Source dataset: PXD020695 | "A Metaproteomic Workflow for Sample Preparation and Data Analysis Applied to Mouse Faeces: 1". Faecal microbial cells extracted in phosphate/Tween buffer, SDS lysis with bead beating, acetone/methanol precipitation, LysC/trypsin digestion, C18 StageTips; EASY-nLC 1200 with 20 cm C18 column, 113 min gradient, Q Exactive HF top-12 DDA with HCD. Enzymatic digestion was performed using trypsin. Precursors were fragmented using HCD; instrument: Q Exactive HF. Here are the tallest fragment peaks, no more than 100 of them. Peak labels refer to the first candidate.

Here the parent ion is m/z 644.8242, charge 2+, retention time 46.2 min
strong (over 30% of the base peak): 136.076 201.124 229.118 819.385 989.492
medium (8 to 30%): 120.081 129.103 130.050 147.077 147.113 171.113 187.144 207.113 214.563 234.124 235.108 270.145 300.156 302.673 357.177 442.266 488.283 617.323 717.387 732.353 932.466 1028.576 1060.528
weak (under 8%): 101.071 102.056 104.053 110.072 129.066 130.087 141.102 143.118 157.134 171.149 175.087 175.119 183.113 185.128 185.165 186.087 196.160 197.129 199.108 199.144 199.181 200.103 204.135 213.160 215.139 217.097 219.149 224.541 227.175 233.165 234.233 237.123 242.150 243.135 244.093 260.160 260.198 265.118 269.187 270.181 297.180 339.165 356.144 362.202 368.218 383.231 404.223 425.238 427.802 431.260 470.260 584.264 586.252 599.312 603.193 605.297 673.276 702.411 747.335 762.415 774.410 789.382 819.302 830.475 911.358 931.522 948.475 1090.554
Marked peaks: {"y1 +K": 147.113, "y2 +L": 260.198, "y4 +GN": 431.260, "y5 +G": 488.283, "y6 +E": 617.323, "y7 +D": 732.353, "y8 +S": 819.385, "y9 +L": 932.466, "y10 +G": 989.492, "y11 +A": 1060.528, "b2 +DL": 229.118, "b3 +A": 300.156, "b4 +G": 357.177, "b5 +L": 470.260, "y1-H2O": 129.103, "y1-NH3": 130.087, "y6-H2O": 599.312, "b4-H2O": 339.165, "a2": 201.124, "a5": 442.266, "AG-CO internal": 101.071, "AG internal": 129.066, "GL-CO internal": 143.118, "LA-CO internal": 157.134, "GL internal": 171.113, "LA internal": 185.128, "LAG internal": 242.150, "EGG internal": 244.093, "imm E": 102.056}
Ranking:
* DLAGLSDEGGNLK (about even)
* DLAGLSDEGGNIK (about even)